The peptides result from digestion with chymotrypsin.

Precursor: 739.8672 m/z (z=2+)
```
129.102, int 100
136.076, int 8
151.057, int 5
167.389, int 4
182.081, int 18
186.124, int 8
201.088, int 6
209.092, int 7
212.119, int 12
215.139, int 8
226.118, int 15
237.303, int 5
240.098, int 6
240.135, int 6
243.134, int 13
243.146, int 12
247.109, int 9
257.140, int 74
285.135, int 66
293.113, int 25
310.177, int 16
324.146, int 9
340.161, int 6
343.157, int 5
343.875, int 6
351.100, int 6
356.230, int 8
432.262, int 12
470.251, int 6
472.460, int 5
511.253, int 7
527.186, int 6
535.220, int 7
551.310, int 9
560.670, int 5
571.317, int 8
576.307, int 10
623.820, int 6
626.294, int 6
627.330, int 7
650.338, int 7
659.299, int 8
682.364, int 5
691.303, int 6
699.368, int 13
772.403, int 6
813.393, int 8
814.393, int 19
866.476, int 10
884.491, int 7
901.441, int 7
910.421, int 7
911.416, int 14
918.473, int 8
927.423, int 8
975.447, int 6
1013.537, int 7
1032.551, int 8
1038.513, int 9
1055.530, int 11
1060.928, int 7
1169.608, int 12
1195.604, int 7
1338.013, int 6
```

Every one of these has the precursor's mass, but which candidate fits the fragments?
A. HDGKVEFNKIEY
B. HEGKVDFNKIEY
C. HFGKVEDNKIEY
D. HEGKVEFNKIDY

Answer: C

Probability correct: 0.99
Ion assignments:
257.140 → a_2
285.135 → b_2
293.113 → y_2-H2O
182.081 → y_1
432.262 → internal FGKV
1055.530 → b_9
324.146 → b_3-H2O
551.310 → b_5-H2O
1038.513 → b_9-NH3
356.230 → internal NKI
136.076 → imm(Y)
927.423 → b_8
813.393 → b_7
910.421 → y_7
470.251 → b_4